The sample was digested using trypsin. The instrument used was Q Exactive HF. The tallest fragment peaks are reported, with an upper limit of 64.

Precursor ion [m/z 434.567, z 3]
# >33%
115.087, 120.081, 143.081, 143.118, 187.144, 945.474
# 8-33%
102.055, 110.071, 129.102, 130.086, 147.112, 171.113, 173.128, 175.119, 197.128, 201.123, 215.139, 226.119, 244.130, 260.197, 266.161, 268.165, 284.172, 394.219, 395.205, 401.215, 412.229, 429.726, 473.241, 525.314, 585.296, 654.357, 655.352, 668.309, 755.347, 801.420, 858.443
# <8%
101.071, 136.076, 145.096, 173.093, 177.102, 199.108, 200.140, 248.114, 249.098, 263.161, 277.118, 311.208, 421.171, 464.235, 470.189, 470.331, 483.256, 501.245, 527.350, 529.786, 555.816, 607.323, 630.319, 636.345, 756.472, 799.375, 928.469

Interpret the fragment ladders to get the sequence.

For the precursor at m/z 434.567 in charge state 3+, the neutral mass is 1300.679 Da.

Stepping through the y ions from the C-terminus, beginning from water plus a proton (19.018):
y1 147.112: +128.094 = K
y2 284.172: +137.060 = H
y3 412.229: +128.057 = Q
y4 525.314: +113.085 = L/I
y5 654.357: +129.043 = E
y6 801.420: +147.063 = F
y7 858.443: +57.023 = G
y8 945.474: +87.031 = S
Whole peptide (MH+) minus the last y ion: 356.21 = a gap, left open

b series (read from the N-terminus; start 1.007, a proton):
b2 143.081: +142.074 = maybe A + A
b3 244.130: +101.049 = T

The complement of y 945.474 lies 113.09 from b 244.130: L/I

That gives (142.074 Da)TLSGFELQHK; these steps do not settle the rest. Mass does not tell L from I, so L stands for either.

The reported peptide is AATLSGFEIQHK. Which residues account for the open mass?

142.074: AA, 142.074 by calculation
Calculated mass 1300.678 Da; observed 1300.679 Da.

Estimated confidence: secure
Assigned peaks:
187.144,int(TL-CO)
115.087,a2
945.474,y8
120.081,F immonium
143.081,b2
473.241,y8²⁺
147.112,y1
129.102,y1-H2O
525.314,y4
284.172,y2
654.357,y5
215.139,int(TL)
858.443,y7
130.086,y1-NH3
412.229,y3
266.161,y2-H2O
102.055,E immonium
429.726,y7²⁺
197.128,int(TL-H2O)
173.128,int(LS-CO)
110.071,H immonium
201.123,int(LS)
226.119,b3-H2O
395.205,y3-NH3
244.130,b3
801.420,y6
401.215,y6²⁺
394.219,y3-H2O
529.786,y9²⁺
263.161,y4²⁺
101.071,Q immonium
277.118,int(FE)
636.345,y5-H2O
483.256,b6-H2O
630.319,b7-H2O
421.171,int(SGFE)
464.235,y8-H2O²⁺
173.093,int(AT)
145.096,int(AT-CO)